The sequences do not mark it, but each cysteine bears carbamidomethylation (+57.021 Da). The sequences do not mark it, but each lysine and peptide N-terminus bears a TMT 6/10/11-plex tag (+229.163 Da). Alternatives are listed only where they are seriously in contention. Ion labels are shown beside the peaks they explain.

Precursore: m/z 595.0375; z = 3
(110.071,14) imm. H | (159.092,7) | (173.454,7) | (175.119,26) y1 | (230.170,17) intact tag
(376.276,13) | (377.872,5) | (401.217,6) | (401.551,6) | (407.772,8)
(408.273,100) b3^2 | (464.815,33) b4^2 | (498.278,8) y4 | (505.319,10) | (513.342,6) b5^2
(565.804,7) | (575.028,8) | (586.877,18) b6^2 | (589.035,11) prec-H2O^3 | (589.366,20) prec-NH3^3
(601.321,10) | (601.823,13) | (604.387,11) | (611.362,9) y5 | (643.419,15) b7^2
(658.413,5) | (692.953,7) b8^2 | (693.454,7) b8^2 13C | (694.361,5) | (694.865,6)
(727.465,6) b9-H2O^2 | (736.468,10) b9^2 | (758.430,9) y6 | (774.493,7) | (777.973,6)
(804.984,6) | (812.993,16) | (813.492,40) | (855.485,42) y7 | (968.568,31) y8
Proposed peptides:
- LKDLPFIVSHR, near certain
Modifications: only the fixed ones; Chemical formula: C78[13C]8H141N19[15N]2O19; Theoretical neutral mass: 1782.0922 Da; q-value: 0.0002; Source protein: Tripeptidyl-peptidase 2 (TPP2, P29144); Protein positions: 903-913; Protein's organism: Homo sapiens; Precursor neutral mass: 1782.091 Da

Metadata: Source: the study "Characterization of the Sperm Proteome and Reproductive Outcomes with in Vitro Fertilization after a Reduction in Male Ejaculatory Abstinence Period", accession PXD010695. Sample from Homo sapiens. Experimental condition: material: sperm from semen; clinical group: normal. Digestion: trypsin. Instrument and fragmentation method: Orbitrap Fusion, HCD.